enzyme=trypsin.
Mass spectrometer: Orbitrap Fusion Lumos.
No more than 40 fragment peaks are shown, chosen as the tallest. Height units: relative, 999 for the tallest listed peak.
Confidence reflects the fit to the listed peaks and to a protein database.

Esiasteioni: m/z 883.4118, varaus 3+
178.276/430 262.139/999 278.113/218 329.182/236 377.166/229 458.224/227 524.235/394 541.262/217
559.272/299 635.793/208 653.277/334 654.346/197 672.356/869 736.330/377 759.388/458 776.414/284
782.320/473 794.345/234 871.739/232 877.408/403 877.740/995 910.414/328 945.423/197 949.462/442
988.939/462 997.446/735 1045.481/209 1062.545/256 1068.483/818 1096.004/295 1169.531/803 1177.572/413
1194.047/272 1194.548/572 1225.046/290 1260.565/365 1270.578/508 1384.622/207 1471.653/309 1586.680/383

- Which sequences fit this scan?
  KAEETISW(kyn)LDSNTTASKEEFDDK
ID confidence: 90%

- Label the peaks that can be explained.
  m/z 262.14: y2
m/z 877.74: precursor-NH3+++
m/z 672.36: b6
m/z 1068.48: y9
m/z 1169.53: y10
m/z 997.45: y8
m/z 1194.55: b21++ isotope
m/z 1270.58: y11
m/z 782.32: y6
m/z 988.94: y17++
m/z 759.39: b7
m/z 949.46: b8
m/z 1177.57: b10
m/z 877.41: precursor-H2O+++
m/z 524.24: y4
m/z 1586.68: y14
m/z 736.33: y13++
m/z 1260.57: y22++
m/z 653.28: y5
m/z 910.41: y7
m/z 1471.65: y13
m/z 559.27: b5
m/z 1096.00: y19++
m/z 1225.05: y21++
m/z 1194.05: b21++
m/z 1062.55: b9
m/z 329.18: b3
m/z 377.17: y3
m/z 458.22: b4
m/z 278.11: internal SW(kyn)
m/z 541.26: b5-H2O
m/z 1045.48: y18++
m/z 635.79: y11++
m/z 1384.62: y12
m/z 945.42: y16++
m/z 654.35: b6-H2O

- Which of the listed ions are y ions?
  y2, y3, y4, y5, y6, y7, y8, y9, y10, y11, y12, y13, y14, y16, y17, y18, y19, y21 and y22.

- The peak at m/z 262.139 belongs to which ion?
  m/z: 262.139 | Ion: y2 | Description: the last 2 residues (DK), charge 1+

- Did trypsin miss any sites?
  The missed-cleavage count is 2, with no cut after K1 and K17.